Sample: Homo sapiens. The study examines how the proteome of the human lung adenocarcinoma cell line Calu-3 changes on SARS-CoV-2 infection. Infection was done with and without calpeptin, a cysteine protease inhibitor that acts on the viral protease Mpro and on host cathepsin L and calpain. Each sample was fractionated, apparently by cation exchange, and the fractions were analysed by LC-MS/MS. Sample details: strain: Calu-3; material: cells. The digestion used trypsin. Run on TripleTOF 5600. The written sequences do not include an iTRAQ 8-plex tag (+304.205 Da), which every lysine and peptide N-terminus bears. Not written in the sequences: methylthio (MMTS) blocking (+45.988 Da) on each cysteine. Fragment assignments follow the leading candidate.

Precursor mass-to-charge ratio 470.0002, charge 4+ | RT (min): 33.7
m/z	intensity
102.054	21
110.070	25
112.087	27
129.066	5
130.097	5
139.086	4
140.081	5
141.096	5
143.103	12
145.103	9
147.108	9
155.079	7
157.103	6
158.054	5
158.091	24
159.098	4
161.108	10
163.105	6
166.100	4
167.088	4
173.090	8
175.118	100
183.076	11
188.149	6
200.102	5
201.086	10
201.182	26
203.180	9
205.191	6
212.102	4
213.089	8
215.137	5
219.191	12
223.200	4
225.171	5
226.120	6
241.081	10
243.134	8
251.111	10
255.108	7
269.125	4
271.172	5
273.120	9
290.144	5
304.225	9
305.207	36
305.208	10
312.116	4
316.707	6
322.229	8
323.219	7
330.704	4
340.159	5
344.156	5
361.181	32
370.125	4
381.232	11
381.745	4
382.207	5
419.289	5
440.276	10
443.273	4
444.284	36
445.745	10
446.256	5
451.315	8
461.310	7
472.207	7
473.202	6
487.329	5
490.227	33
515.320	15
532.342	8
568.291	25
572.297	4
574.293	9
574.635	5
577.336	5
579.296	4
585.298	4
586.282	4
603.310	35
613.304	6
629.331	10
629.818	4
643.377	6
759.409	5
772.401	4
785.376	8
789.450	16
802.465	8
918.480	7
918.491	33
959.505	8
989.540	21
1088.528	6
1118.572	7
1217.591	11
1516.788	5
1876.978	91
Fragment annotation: 102.05 is immonium E, 112.09 is immonium R-NH3, 158.09 is y(1)-NH3, 175.12 is y(1), 273.12 is y(2)-NH3, 290.14 is y(2), 330.70 is b(3)^2, 344.16 is y(3)-NH3, 361.18 is y(3), 461.31 is b(1), 472.21 is y(4)-H2O, 473.20 is y(4)-NH3, 490.23 is y(4), 515.32 is b(2)-NH3, 532.34 is b(2), 568.29 is b(12)^3, 585.30 is y(5)-H2O, 586.28 is y(5)-NH3, 603.31 is y(5), 629.33 is b(8)-NH3^2, 643.38 is b(3)-NH3, 759.41 is y(6), 789.45 is b(4), 918.49 is b(5), 959.51 is y(8), 989.54 is b(6), 1088.53 is y(9), 1118.57 is b(7), 1217.59 is y(10), 1516.79 is b(10), 1876.98 is precursor
Peptide candidates:
#1 RAQEEAERLEADR - 99%
Modified residues: only the fixed ones; Error: +0.6 ppm; Bonds covered: 12 of 12; Protein: Ezrin (EZR, P15311); Organism: Homo sapiens; Order taken from the database: none